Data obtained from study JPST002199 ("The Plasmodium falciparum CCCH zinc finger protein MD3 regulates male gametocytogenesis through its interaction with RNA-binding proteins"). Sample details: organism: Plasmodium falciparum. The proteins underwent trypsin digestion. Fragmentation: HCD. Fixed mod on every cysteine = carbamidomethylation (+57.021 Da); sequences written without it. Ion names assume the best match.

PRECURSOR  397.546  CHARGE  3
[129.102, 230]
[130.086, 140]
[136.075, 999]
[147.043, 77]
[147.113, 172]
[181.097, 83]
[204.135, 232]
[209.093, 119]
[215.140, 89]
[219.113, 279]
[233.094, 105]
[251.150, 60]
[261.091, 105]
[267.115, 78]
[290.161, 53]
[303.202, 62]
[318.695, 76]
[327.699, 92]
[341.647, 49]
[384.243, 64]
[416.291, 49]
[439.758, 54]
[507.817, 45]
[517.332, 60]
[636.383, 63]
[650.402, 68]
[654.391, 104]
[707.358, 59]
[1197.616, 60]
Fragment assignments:
147.113 y1+
204.135 y2+
303.202 y3+
416.291 y4+
517.332 y5+
654.391 y6+
327.699 y6++
384.243 y7++
129.102 y1-H2O+
130.086 y1-NH3+
636.383 y6-H2O+
318.695 y6-H2O++
439.758 y8-H2O++
267.115 a2+
215.140 TL internal
233.094 ME-CO internal
251.150 IH internal
261.091 ME internal
136.075 immonium Y
Top hit: YMEIHTLVGK (0.99)
Mods: none
Formula: C54H87N13O15S
Calculated mass: 1189.6165 Da
Cleavages seen: 7 of 9
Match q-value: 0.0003
Observed mass: 1189.616 Da
Order taken from the database: Y1-E3